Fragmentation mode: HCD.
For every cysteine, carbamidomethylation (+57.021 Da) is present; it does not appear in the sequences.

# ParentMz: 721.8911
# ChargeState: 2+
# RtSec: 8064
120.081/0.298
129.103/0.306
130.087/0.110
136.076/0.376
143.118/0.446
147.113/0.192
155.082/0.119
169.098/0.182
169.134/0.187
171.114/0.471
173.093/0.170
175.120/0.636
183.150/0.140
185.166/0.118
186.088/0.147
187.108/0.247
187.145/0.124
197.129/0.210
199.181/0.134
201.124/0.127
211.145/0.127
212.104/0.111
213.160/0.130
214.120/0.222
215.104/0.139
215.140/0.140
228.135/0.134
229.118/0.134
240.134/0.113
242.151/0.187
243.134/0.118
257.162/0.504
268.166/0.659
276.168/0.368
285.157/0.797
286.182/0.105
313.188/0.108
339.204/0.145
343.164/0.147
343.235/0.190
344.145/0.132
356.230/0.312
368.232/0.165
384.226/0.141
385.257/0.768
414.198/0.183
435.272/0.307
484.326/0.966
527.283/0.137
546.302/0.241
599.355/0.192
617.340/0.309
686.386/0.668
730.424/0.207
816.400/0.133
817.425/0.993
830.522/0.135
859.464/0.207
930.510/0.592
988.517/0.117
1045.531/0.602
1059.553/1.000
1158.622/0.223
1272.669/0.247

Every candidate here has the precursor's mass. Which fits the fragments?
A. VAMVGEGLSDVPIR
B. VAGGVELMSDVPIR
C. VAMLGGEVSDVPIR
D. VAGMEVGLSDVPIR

B, sequence VAGGVELMSDVPIR.

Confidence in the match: 0.99
Marked peaks:
y1	175.12
y3	385.26
y4	484.33
y5	599.36
y6	686.39
y7	817.43
y8	930.51
y9	1059.55
y10	1158.62
y12	1272.67
b2	171.11
b3	228.14
b4	285.16
b5	384.23
y3-NH3	368.23
a2	143.12
a4	257.16
a5	356.23
int VP-CO	169.13
int PI-CO	183.15
int AGG	186.09
int DV-CO	187.11
int VP	197.13
int VE-CO	201.12
int PI	211.15
int GGV	214.12
int DV	215.10
int EL-CO	215.14
int VE	229.12
int EL	243.13
int GGVE	343.16